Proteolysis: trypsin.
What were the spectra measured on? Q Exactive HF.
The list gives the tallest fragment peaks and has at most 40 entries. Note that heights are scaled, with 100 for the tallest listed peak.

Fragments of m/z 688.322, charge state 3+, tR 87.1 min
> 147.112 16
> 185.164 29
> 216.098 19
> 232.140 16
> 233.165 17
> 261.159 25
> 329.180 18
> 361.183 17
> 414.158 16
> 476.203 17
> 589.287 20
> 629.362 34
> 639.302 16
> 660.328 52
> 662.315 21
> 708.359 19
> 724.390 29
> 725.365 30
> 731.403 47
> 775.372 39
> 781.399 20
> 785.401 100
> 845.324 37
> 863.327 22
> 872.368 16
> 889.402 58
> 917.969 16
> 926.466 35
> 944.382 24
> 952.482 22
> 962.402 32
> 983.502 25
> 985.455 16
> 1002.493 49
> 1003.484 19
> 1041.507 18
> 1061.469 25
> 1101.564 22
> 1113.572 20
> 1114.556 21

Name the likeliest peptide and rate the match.
1) HYVC(+57.02)DTSVVLNDALDEGR, very high

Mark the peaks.
232.140 → y_2+
361.183 → y_3+
476.203 → y_4+
589.287 → y_5+
660.328 → y_6+
775.372 → y_7+
845.324 → b_7-H2O+
863.327 → b_7+
872.368 → y_8-NH3+
889.402 → y_8+
944.382 → b_8-H2O+
962.402 → b_8+
985.455 → y_9-NH3+
1002.493 → y_9+
1061.469 → b_9+
1101.564 → y_10+

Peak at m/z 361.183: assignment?
The peak at m/z 361.183 is assigned to y_3+, which represents the last 3 residues (EGR), charge 1+.

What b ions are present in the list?
b7, b8 and b9.

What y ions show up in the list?
y2, y3, y4, y5, y6, y7, y8, y9 and y10.

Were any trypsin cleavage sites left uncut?
No missed cleavages.